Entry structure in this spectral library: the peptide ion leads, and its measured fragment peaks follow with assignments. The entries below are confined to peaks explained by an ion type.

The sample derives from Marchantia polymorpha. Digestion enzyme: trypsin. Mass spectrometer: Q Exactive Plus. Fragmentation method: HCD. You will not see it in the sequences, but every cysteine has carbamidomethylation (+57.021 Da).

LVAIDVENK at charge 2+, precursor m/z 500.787
129.102   5.88 "y1-H2O"
130.086   1.64 "y1-NH3"
143.118   2.24 "internal VA-CO"
147.113   2.14 "y1"
157.133   7.55 "internal AI-CO"
171.112   2.51 "internal VA"
185.129   4.00 "internal AI"
185.164   100.00 "a2"
187.106   2.31 "internal DV-CO"
213.159   43.80 "b2"
215.102   2.96 "internal DV"
229.118   2.62 "internal ID"
244.129   3.56 "y2-NH3"
261.155   20.91 "y2"
284.196   11.86 "b3"
300.154   9.67 "internal AID"
328.184   1.03 "internal IDV"
343.161   1.39 "internal VEN"
344.145   3.50 "internal DVE"
359.191   1.23 "y6²⁺"
372.187   8.39 "y3-H2O"
373.171   1.24 "y3-NH3"
390.197   9.41 "y3"
399.223   4.67 "internal VAID"
458.189   1.24 "internal DVEN"
472.241   1.04 "y4-NH3"
489.266   12.90 "y4"
604.292   20.07 "y5"
717.376   14.48 "y6"
771.384   2.76 "y7-NH3"
788.413   78.52 "y7"
887.482   8.35 "y8"
ID confidence: secure, 99%

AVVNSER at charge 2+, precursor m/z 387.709
102.055   10.14 "imm(E)"
112.087   8.77 "imm(R-NH3)"
143.118   96.11 "a2"
158.092   8.51 "y1-NH3"
171.113   45.93 "b2"
175.119   56.82 "y1"
304.162   6.12 "y2"
391.195   14.30 "y3"
488.212   8.49 "y4-NH3"
505.236   46.96 "y4"
604.305   100.00 "y5"
ID confidence: secure, 99%

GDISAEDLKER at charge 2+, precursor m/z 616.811
131.081   11.83 "internal SA-CO"
145.060   3.12 "a2"
159.076   9.47 "internal SA"
173.056   9.73 "b2"
173.128   3.18 "internal IS-CO"
175.119   21.67 "y1"
183.113   2.75 "internal IS-H2O"
201.123   11.05 "internal IS"
258.144   6.36 "a3"
286.139   12.99 "b3"
304.161   8.64 "y2"
355.160   8.42 "b4-H2O"
373.173   13.21 "b4"
395.209   3.39 "y6²⁺"
426.199   4.57 "b5-H2O"
430.729   12.63 "y7²⁺"
432.257   8.60 "y3"
444.211   3.68 "b5"
474.243   58.06 "y8²⁺"
530.785   35.62 "y9²⁺"
545.340   18.84 "y4"
588.296   7.86 "y10²⁺"
607.803   8.38 "precursor-H2O²⁺"
660.366   24.98 "y5"
771.393   2.79 "y6-H2O"
789.411   39.21 "y6"
860.446   50.98 "y7"
929.465   6.24 "b9"
947.479   100.00 "y8"
1060.559   5.67 "y9"
ID confidence: secure, 99%

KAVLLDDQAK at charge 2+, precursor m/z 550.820
101.108   6.13 "a1"
129.102   100.00 "y1-H2O"
130.086   6.99 "y1-NH3"
147.113   12.08 "y1"
182.128   4.11 "b2-H2O"
183.113   8.52 "b2-NH3"
200.139   14.34 "b2"
201.123   7.67 "y2-NH3"
218.150   5.88 "y2"
281.196   6.50 "b3-H2O"
282.180   4.28 "b3-NH3"
299.207   9.67 "b3"
328.199   2.93 "y3-H2O"
329.181   4.97 "y3-NH3"
346.209   5.73 "y3"
384.297   3.43 "a4"
412.290   5.47 "b4"
461.236   10.27 "y4"
525.378   3.24 "b5"
542.307   11.53 "precursor-NH3²⁺"
576.263   12.18 "y5"
672.326   6.49 "y6-NH3"
689.345   22.42 "y6"
755.426   4.24 "b7"
802.429   27.17 "y7"
901.501   37.70 "y8"
954.521   4.17 "b9"
972.534   24.96 "y9"
ID confidence: secure, 99%

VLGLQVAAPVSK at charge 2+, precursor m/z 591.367
101.071   10.63 "imm(Q)"
129.102   8.98 "y1-H2O"
130.086   5.43 "y1-NH3"
143.118   18.15 "internal LG-CO"
147.112   12.15 "y1"
169.133   3.91 "internal PV-CO"
171.112   14.64 "internal LG"
185.164   100.00 "a2"
197.128   6.43 "internal PV"
213.159   51.07 "b2"
228.133   4.32 "internal QV"
234.144   20.28 "y2"
242.149   10.34 "internal LQ"
270.180   70.51 "b3"
284.161   3.31 "internal PVS"
284.196   8.58 "internal LGL"
299.170   21.95 "internal GLQ"
355.269   23.80 "a4"
383.265   7.23 "b4"
391.231   16.16 "y8-H2O²⁺"
398.239   11.87 "internal GLQV"
400.233   4.95 "y8²⁺"
412.255   13.48 "y4-H2O"
430.265   86.33 "y4"
476.283   3.26 "y10-H2O²⁺"
501.302   30.64 "y5"
511.324   9.06 "b5"
541.829   5.04 "y11²⁺"
572.339   63.48 "y6"
610.388   3.65 "b6"
671.407   66.80 "y7"
781.457   7.15 "y8-H2O"
782.437   22.06 "y8-NH3"
799.465   48.00 "y8"
912.544   7.71 "y9"
952.538   4.77 "y10-NH3"
969.569   79.88 "y10"
1082.651   4.96 "y11"
ID confidence: secure, 99%